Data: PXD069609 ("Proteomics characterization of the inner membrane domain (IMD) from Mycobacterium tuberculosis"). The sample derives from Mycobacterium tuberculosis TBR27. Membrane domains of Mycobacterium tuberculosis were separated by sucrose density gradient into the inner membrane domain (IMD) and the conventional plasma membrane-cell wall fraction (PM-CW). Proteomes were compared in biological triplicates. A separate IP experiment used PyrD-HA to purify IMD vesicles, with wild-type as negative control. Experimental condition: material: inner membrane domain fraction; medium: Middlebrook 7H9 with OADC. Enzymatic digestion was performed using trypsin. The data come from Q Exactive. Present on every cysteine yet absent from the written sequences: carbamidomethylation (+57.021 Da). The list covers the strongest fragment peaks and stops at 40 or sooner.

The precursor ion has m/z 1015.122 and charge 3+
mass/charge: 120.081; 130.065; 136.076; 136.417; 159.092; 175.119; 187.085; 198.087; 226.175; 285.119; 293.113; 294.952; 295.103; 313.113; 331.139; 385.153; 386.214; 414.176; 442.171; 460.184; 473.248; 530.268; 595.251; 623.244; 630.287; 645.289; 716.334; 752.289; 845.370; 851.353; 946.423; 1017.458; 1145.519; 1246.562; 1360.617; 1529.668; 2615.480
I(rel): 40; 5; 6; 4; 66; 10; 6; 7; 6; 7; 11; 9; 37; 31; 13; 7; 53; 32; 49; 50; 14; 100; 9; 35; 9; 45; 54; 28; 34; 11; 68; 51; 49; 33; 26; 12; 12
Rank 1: ANGSFYEVDAISGWWNTGAATEADGSPNR
How sure: 0.90
Mods: none
Protein: Glutamine synthetase (glnA1, P9WN39)
Protein positions: 148-176
Precursor neutral mass: 3042.344 Da
Stretches of unproven order: A1-W15, G18-A19, P27-N28
Ions assigned:
| m/z | ion |
|---|---|
| 120.081 | F immonium |
| 136.076 | Y immonium |
| 159.092 | W immonium |
| 175.119 | y1 |
| 293.113 | internal YE |
| 313.113 | b4-NH3 |
| 331.139 | internal SGW |
| 386.214 | y3 |
| 460.184 | b5-NH3 |
| 473.248 | y4 |
| 530.268 | y5 |
| 623.244 | b6-NH3 |
| 645.289 | y6 |
| 716.334 | y7 |
| 752.289 | b7-NH3 |
| 845.370 | y8 |
| 851.353 | b8-NH3 |
| 946.423 | y9 |
| 1017.458 | y10 |
| 1145.519 | y12 |
| 1246.562 | y13 |
| 1360.617 | y14 |
| 1529.668 | y15-NH3 |